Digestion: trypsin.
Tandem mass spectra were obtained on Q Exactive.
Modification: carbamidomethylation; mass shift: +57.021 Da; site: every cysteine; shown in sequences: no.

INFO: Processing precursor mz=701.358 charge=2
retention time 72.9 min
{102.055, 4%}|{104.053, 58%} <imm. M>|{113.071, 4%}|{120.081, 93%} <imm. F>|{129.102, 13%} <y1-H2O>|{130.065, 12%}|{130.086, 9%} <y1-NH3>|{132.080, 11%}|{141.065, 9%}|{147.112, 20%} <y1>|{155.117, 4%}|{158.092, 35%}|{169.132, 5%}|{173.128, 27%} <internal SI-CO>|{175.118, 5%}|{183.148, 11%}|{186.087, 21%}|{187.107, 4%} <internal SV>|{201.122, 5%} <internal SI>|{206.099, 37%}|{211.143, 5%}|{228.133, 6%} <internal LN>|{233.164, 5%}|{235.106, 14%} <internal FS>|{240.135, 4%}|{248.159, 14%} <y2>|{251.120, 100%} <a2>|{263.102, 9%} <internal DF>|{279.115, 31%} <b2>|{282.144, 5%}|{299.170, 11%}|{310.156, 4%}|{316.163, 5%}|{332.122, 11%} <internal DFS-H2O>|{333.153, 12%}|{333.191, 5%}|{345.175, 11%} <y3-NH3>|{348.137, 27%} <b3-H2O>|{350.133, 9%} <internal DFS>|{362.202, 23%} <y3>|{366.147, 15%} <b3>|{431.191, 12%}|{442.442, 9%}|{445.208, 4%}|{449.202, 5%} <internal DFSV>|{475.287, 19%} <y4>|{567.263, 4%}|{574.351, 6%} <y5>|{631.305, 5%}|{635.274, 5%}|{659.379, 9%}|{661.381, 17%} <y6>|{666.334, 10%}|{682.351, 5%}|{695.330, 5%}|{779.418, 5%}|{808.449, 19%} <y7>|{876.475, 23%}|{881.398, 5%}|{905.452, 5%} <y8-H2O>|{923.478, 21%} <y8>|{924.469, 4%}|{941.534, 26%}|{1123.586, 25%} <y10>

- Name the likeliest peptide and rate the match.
  1. MFSIDFSVLNTK (prob. 0.99)
Likely also present: EGVETHVEIMVPIVMNFR/3 at m/z 700.69, with 175.118: y1; 666.334: y5; 779.418: y6; 876.475: y7; 881.398: b8